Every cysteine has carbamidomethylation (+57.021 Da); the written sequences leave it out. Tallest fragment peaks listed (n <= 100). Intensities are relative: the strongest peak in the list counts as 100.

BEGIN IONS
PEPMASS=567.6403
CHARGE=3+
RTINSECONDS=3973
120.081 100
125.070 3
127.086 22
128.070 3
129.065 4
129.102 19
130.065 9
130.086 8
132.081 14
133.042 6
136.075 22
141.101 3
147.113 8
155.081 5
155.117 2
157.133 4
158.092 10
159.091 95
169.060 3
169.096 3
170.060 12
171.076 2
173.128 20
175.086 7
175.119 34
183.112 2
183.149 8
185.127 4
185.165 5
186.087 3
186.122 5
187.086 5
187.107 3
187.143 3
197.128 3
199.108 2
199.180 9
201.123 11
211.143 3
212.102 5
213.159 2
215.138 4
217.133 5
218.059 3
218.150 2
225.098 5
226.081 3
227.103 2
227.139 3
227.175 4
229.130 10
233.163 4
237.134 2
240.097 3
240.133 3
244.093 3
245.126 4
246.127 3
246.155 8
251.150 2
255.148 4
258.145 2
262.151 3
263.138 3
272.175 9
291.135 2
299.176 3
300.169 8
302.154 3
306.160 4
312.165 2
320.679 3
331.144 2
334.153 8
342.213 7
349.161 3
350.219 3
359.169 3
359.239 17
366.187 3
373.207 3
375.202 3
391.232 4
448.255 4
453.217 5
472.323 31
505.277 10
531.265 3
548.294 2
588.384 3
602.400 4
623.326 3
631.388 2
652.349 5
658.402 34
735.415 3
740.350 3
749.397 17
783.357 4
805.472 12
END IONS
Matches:
  GK(carb)HSIGCLFWLLAR, probability 45%
  (carb)-GKHSIGCLFWLLAR, probability 40%
  something unlisted, probability 15%
Precursor neutral mass: 1699.899 Da
Assigned peaks for the leading candidate: 175.12: y1, 246.16: y2, 359.24: y3, 472.32: y4, 658.40: y5, 805.47: y6, 229.13: b2, 366.19: b3, 453.22: b4, 623.33: b6, 312.17: b6++, 783.36: b7, 158.09: y1-NH3, 342.21: y3-NH3, 212.10: b2-NH3, 349.16: b3-NH3, 175.09: b3-NH3++, 548.29: b5-H2O, 157.13: internal LA-CO, 173.13: internal SI-CO, 183.11: internal SI-H2O, 185.13: internal LA, 199.18: internal LL-CO, 201.12: internal SI, 218.06: internal GC, 225.10: internal HS, 227.18: internal LL, 240.13: internal SIG-H2O, 258.15: internal SIG, 272.18: internal WL-CO, 300.17: internal WL, 306.16: internal FW-CO, 331.14: internal IGC, 334.15: internal FW, 120.08: imm F, 133.04: imm C(cam), 159.09: imm W

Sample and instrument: Digested with trypsin. Precursor fragmentation: HCD.